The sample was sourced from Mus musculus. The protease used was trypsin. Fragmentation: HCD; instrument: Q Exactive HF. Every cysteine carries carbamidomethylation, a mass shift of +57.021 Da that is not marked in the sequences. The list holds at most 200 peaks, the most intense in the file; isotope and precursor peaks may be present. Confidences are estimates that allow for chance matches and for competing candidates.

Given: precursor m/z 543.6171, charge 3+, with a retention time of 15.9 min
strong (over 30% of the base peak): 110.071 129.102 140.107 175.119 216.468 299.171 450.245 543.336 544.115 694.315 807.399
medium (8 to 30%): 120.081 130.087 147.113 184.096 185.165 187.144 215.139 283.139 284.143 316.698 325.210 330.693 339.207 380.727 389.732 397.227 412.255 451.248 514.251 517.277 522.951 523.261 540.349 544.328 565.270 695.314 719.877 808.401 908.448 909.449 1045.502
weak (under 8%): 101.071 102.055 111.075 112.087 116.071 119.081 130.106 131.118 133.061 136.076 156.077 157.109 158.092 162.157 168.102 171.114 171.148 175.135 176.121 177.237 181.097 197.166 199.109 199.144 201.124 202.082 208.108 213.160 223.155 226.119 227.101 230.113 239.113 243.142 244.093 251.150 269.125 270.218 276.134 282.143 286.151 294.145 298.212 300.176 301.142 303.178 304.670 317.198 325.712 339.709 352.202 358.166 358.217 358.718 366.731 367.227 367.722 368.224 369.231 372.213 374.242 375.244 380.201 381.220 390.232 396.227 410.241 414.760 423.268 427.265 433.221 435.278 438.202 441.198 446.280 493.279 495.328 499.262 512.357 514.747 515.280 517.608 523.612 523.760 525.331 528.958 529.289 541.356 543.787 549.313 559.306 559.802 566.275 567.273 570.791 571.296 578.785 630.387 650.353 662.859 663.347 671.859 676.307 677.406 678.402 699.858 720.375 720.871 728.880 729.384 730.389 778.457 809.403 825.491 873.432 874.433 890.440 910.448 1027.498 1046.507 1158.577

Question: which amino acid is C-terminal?
Arginine [R].

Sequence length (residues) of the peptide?
12 residues in total.

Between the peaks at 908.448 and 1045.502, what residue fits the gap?
gap=137.054; residue=histidine (H); residue mass=137.059

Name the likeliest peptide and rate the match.
KNK(+100.02)IHTLEDFQR [high]

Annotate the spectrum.
* 175.12 = y1+
* 303.18 = y2+
* 450.25 = y3+
* 565.27 = y4+
* 283.14 = y4++
* 694.32 = y5+
* 807.40 = y6+
* 908.45 = y7+
* 1045.50 = y8+
* 523.26 = y8++
* 1158.58 = y9+
* 243.14 = b2+
* 157.11 = y1-H2O+
* 158.09 = y1-NH3+
* 286.15 = y2-NH3+
* 433.22 = y3-NH3+
* 676.31 = y5-H2O+
* 890.44 = y7-H2O+
* 1027.50 = y8-H2O+
* 514.25 = y8-H2O++
* 570.79 = y9-H2O++
* 226.12 = b2-NH3+
* 352.20 = b5-H2O++
* 101.07 = imm(Q)
* 102.06 = imm(E)
* 110.07 = imm(H)
* 112.09 = imm(R-NH3)
* 120.08 = imm(F)
* 111.08 = imm(H) isotope
* 176.12 = y1+ isotope
* 451.25 = y3+ isotope
* 523.76 = y8++ isotope
* 566.28 = y4+ isotope
* 567.27 = y4+ 2nd isotope
* 571.30 = y9-H2O++ isotope
* 695.31 = y5+ isotope
* 808.40 = y6+ isotope
* 809.40 = y6+ 2nd isotope
* 909.45 = y7+ isotope
* 910.45 = y7+ 2nd isotope
* 1046.51 = y8+ isotope

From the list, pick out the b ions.
b2.

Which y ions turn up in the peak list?
y1, y2, y3, y4, y5, y6, y7, y8 and y9.

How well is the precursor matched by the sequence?
Referenced to the computed m/z of 543.6179, the error is -1.4 ppm.

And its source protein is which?
3-hydroxyacyl-CoA dehydrogenase type-2 (Hsd17b10, O08756), residues 105 to 116.